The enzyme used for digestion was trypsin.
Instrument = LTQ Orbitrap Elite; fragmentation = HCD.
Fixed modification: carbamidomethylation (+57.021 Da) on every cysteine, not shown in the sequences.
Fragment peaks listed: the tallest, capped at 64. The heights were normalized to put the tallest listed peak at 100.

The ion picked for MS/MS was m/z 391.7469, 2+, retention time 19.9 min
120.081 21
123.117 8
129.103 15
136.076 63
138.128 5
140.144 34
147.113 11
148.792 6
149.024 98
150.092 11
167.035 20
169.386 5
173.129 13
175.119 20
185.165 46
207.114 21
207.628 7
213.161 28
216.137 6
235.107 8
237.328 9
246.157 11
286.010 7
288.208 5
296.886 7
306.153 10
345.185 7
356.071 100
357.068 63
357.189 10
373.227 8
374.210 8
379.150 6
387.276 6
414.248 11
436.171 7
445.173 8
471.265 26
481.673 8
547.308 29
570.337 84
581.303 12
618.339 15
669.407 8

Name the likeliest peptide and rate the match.
LVVGPAAR (near certain, 99%)

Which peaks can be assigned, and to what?
y1 175.119
a2 185.165
y4^2 207.628
b2 213.161
y2 246.157
y4 414.248
y5 471.265
y6 570.337
y7 669.407

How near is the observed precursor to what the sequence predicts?
That is an error of -2.3 ppm, since the calculated m/z is 391.7478.

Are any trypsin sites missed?
There are none.

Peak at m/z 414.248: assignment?
The peak at m/z 414.248 belongs to y4, i.e. the last 4 residues (PAAR), charge 1+.

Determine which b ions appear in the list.
b2.